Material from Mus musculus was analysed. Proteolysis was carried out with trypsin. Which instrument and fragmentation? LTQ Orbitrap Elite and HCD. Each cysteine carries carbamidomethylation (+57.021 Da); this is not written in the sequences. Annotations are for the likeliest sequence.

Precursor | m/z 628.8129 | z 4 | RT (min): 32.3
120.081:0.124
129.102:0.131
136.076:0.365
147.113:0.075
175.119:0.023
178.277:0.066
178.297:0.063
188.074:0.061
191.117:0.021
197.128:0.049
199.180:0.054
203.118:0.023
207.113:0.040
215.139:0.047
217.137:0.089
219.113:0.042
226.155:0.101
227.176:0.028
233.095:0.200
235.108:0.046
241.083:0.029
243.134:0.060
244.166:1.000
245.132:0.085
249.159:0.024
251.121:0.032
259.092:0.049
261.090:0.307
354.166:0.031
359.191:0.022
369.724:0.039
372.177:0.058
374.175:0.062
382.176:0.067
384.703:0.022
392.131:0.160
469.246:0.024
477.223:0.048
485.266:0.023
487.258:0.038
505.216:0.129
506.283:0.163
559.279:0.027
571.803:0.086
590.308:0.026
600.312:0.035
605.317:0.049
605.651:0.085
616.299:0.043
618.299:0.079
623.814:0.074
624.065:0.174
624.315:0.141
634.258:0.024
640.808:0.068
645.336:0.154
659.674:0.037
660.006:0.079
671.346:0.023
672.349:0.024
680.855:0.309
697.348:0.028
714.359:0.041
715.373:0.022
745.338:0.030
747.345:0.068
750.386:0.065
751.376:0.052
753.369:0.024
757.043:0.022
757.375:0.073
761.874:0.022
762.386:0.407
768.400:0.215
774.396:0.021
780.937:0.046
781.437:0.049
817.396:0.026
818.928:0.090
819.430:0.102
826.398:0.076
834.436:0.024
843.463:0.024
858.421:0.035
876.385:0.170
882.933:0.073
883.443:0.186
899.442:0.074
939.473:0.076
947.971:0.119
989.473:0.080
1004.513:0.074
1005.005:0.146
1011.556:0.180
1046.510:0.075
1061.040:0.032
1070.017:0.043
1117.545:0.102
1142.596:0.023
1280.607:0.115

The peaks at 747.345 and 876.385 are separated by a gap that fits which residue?
The separation is 129.040, consistent with glutamate (E) at residue mass 129.043.

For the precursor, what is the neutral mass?
2511.222 Da, found by subtracting 1.00728 from the m/z and multiplying the difference by 4.

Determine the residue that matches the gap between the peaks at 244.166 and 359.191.
The distance between the peaks is 115.025, which fits the residue mass of aspartate (D), 115.027.

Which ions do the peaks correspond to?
{"147.113": "y1 +K", "244.166": "y2 +P", "359.191": "y3 +D", "715.373": "y6 +NNK", "843.463": "y7 +K", "1011.556": "y9 +PA", "506.283": "y9++", "1142.596": "y10 +M", "571.803": "y10++", "645.336": "y11++ +F", "680.855": "y12++ +A", "762.386": "y13++ +Y", "818.928": "y14++ +L", "883.443": "y15++ +E", "947.971": "y16++ +E", "1004.513": "y17++ +I", "261.090": "b2 +ME", "392.131": "b3 +M", "505.216": "b4 +L", "618.299": "b5 +I", "747.345": "b6 +E", "876.385": "b7 +E", "989.473": "b8 +L", "899.442": "b15++", "129.102": "y1-H2O", "226.155": "y2-H2O", "233.095": "a2", "477.223": "a4", "590.308": "a5", "624.315": "precursor-H2O++++", "191.117": "int. AF-CO", "199.180": "int. LI-CO", "207.113": "int. YA-CO", "215.139": "int. IE-CO", "217.137": "int. ML-CO", "219.113": "int. AF", "227.176": "int. LI", "235.108": "int. YA", "241.083": "int. EE-H2O", "243.134": "int. IE", "245.132": "int. ML", "259.092": "int. EE", "354.166": "int. IEE-H2O", "372.177": "int. IEE", "374.175": "int. EML", "382.176": "int. YAF", "487.258": "int. EMLI", "120.081": "immonium F", "136.076": "immonium Y", "819.430": "y14++ isotope"}

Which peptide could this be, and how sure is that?
MEMLIEELYAFMPAKNNKDPK (99%)

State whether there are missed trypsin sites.
Cleavage did not occur after K15 and K18; the total is 2.

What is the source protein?
Protein chibby homolog 2 (Cby2, Q32MG2), residues 421 to 441.

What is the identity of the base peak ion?
The ion y2 gives the peak at m/z 244.166; it corresponds to the last 2 residues (PK), charge 1+.